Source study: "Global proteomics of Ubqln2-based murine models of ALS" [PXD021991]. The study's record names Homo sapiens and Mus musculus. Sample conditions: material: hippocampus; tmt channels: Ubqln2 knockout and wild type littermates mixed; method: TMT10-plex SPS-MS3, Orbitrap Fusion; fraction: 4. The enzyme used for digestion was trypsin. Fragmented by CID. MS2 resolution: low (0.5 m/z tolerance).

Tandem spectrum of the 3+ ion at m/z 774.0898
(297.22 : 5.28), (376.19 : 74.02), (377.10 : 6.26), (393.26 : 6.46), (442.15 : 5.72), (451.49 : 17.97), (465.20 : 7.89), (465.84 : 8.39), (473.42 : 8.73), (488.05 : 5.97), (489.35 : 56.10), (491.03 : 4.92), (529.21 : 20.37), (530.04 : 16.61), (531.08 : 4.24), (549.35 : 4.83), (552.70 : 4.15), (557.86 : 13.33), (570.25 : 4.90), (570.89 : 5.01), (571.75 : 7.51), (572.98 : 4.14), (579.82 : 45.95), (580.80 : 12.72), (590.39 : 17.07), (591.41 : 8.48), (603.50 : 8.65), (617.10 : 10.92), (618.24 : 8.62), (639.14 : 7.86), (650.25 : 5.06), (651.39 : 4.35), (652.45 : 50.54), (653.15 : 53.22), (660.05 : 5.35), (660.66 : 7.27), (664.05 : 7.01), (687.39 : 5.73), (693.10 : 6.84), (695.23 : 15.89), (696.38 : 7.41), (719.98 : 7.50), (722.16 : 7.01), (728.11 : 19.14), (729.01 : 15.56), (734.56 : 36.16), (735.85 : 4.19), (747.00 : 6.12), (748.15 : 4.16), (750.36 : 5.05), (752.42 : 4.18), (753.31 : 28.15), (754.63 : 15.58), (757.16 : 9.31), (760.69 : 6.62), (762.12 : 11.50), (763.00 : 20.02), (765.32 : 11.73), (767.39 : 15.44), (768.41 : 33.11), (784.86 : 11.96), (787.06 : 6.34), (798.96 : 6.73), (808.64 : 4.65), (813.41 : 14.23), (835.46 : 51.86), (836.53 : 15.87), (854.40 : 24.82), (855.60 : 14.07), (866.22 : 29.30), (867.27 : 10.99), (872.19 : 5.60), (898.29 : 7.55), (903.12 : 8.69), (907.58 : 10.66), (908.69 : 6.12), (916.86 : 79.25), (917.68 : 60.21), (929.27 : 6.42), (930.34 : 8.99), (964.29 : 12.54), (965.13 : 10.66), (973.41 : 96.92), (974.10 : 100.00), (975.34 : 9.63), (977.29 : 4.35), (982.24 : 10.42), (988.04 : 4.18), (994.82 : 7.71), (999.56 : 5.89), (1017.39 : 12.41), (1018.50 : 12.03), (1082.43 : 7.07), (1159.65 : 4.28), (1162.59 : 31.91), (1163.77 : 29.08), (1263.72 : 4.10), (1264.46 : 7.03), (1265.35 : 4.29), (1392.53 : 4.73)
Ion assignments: 376.19 [y1 +K[+229.1629]]; 489.35 [y2 +L]; 590.39 [y3 +T]; 753.31 [y4 +Y]; 1162.59 [y8]; 1263.72 [y9 +T]; 765.32 [y11++ +HQ]; 813.41 [y12++ +P]; 393.26 [b1 +[+229.1629]-Y]; 695.23 [b4 +GMN]; 929.27 [b6 +PH]; 465.20 [b6++]; 529.21 [b7++ +Q]; 579.82 [b8++ +T]; 728.11 [b11++ +PAQ]; 784.86 [b12++ +L]; 916.86 [b14++ +YT]; 973.41 [b15++ +L]; 907.58 [b14-H2O++]; 866.22 [b13++ or y5]; 768.41 [precursor-H2O+++]; 591.41 [y3 iso1]; 1163.77 [y8 iso1]
First choice: [+229.1629]-YGMNPHQTPAQLYTLK[+229.1629]
ID confidence: 0.99
Modified residues: a TMT 6/10/11-plex tag on the N-terminus and a TMT 6/10/11-plex tag on K16; Chemical formula: C100[13C]8H168N24[15N]2O28S; Explained intensity: 41%; Bonds covered: 11 of 15; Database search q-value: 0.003; Taxon: Mus musculus